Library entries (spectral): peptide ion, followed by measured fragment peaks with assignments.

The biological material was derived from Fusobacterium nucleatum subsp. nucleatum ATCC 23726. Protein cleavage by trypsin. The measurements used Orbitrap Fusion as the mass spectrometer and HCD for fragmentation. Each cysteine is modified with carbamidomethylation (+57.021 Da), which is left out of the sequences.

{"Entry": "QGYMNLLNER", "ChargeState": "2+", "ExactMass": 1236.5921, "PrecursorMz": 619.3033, "peaks": [[120.081, 27], [129.103, 100], [130.087, 10], [136.076, 44, "imm. Y"], [147.113, 16], [155.082, 40], [168.077, 28, "b2-H2O"], [169.134, 47], [175.119, 28, "y1"], [183.113, 12], [183.150, 13], [186.088, 13, "b2"], [186.124, 13], [197.129, 26], [200.140, 14], [201.124, 14], [205.098, 10], [226.119, 19], [228.135, 14], [229.119, 18], [241.083, 14], [244.130, 13], [259.093, 14], [261.157, 36], [274.156, 13], [302.151, 65], [304.130, 10], [304.165, 20, "y2"], [325.188, 50], [331.141, 11, "b3-H2O"], [332.109, 14], [332.126, 16, "b3-NH3"], [349.152, 14, "b3"], [360.225, 29], [373.225, 38], [380.722, 24], [387.167, 14], [401.220, 50], [418.206, 30, "y3"], [424.257, 14], [459.294, 14], [478.776, 11], [500.289, 18], [527.302, 10], [531.290, 45, "y4"], [559.274, 19], [576.836, 13], [577.338, 15], [610.300, 29, "parent-H2O++"], [641.367, 10], [644.373, 33, "y5"], [663.385, 23], [672.359, 14], [729.380, 17], [741.392, 13, "y6-NH3"], [746.407, 12], [758.418, 59, "y6"], [760.437, 40], [857.474, 11], [889.458, 37, "y7"], [938.532, 10], [956.543, 15], [1052.522, 23, "y8"], [1109.543, 18, "y9"]]}
Conf.: 99%

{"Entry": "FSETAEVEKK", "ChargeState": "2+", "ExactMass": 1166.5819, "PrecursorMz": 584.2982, "peaks": [[115.086, 9], [120.080, 100, "imm. F"], [129.102, 100, "y1-H2O"], [130.086, 30, "y1-NH3"], [136.075, 21], [143.081, 11], [143.118, 17], [147.112, 59, "y1"], [162.091, 11], [169.133, 9], [171.113, 7], [173.454, 26], [175.119, 8], [183.112, 15], [186.123, 9], [187.144, 7], [189.087, 7], [197.128, 31], [199.071, 7], [199.108, 7], [200.139, 15], [207.113, 41, "a2"], [211.107, 13], [217.082, 11], [217.097, 18, "b2-H2O"], [228.134, 24], [229.118, 10], [230.150, 11], [235.107, 20, "b2"], [240.134, 17], [242.186, 29], [244.093, 9], [248.160, 41], [257.197, 8, "y2-H2O"], [275.208, 46, "y2"], [302.135, 10, "ETA internal"], [310.213, 19], [332.229, 19], [346.140, 10, "b3-H2O"], [357.177, 7], [386.240, 11, "y3-H2O"], [388.292, 18], [403.227, 9], [404.251, 12, "y3"], [447.256, 15], [458.252, 11], [503.319, 10, "y4"], [581.279, 16], [607.346, 8], [632.363, 9, "y5"], [663.332, 25], [703.400, 17, "y6"], [743.346, 8], [744.348, 18], [804.448, 26, "y7"], [810.401, 20], [848.446, 12], [879.418, 10], [907.410, 8], [920.432, 66], [933.490, 17, "y8"], [939.444, 13], [997.479, 9], [1020.521, 21, "y9"]]}
Conf.: 99%